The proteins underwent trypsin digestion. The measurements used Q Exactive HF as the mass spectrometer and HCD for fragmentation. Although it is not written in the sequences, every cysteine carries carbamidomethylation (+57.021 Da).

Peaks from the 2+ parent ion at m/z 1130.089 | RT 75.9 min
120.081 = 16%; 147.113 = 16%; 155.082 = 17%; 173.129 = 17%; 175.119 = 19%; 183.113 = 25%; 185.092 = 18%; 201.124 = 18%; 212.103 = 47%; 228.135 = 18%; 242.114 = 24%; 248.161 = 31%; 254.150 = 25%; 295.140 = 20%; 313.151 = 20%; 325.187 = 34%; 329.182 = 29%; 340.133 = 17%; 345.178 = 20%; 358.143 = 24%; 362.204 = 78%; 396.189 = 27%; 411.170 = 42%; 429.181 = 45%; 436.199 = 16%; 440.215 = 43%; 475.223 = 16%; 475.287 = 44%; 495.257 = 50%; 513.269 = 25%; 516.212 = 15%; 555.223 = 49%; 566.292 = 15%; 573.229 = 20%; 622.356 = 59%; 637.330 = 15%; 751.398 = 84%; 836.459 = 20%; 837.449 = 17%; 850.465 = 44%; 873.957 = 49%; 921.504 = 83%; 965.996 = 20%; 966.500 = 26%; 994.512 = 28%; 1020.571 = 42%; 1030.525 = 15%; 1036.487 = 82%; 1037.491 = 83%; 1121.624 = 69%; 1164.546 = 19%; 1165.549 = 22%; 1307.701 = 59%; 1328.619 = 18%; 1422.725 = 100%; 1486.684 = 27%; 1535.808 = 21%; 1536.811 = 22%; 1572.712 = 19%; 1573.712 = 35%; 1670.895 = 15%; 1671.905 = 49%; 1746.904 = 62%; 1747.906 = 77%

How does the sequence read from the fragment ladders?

Precursor record: m/z 1130.089 | charge 2+ | neutral mass 2258.163 Da.

y series, C-terminal end first, starting from the mass of water plus a proton (19.018):
y1 147.113: +128.095 = K
y2 248.161: +101.048 = T
y3 362.204: +114.043 = N
y4 475.287: +113.083 = L/I
y5 622.356: +147.069 = F
y6 751.398: +129.042 = E
y7 850.465: +99.067 = V
y8 921.504: +71.039 = A
y9 1020.571: +99.067 = V
y10 1121.624: +101.053 = T
y11 1307.701: +186.077 = W
y12 1422.725: +115.024 = D
y13 1535.808: +113.083 = L/I
y15 1746.904: +211.096 = a gap that may be N + P (this step gives no order)
From the last y ion up to MH+: 512.27 = a gap, not read here

The b ladder begins at 1.007 (a proton) and is read from the N-terminus:
b2 201.124: +200.117 = a gap that may be L/I + S, or T + V (this step gives no order)
b 329.182: +128.058 = a gap that may be Q, or A + G (this step gives no order)
b 513.269: +184.087 = a gap that may be P + S (this step gives no order)
b 837.449: +324.180 = a gap, not read here

Reading, N- to C-terminus: (200.117 Da)(128.058 Da)(184.087 Da)(211.096 Da)LDWTVAVEFLNTK (unresolved stretches are given as masses). L = Leu or Ile.

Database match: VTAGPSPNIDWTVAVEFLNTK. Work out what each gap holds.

VT weighs 200.116, for the gap of 200.117.
AG weighs 128.059, for the gap of 128.058.
PS weighs 184.085, for the gap of 184.087.
PN weighs 211.096, for the gap of 211.096.
Its calculated mass is 2258.158 Da, and the precursor gives 2258.163.

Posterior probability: 0.99
Peak identities: 147.113 -> y1+, 248.161 -> y2+, 362.204 -> y3+, 475.287 -> y4+, 622.356 -> y5+, 751.398 -> y6+, 850.465 -> y7+, 921.504 -> y8+, 1020.571 -> y9+, 1121.624 -> y10+, 1307.701 -> y11+, 1422.725 -> y12+, 1535.808 -> y13+, 1746.904 -> y15+, 873.957 -> y15++, 965.996 -> y17++, 994.512 -> y18++, 201.124 -> b2+, 329.182 -> b4+, 513.269 -> b6+, 837.449 -> b9+, 345.178 -> y3-NH3+, 183.113 -> b2-H2O+, 254.150 -> b3-H2O+, 495.257 -> b6-H2O+, 173.129 -> a2+, 155.082 -> GP internal, 185.092 -> PS internal, 212.103 -> PN internal, 228.135 -> NI internal, 242.114 -> GPS internal, 313.151 -> AGPS internal, 325.187 -> PNI internal, 396.189 -> PSPN internal, 440.215 -> PNID internal, 120.081 -> immonium F, 966.500 -> y17++ isotope, 1536.811 -> y13+ isotope, 1747.906 -> y15+ isotope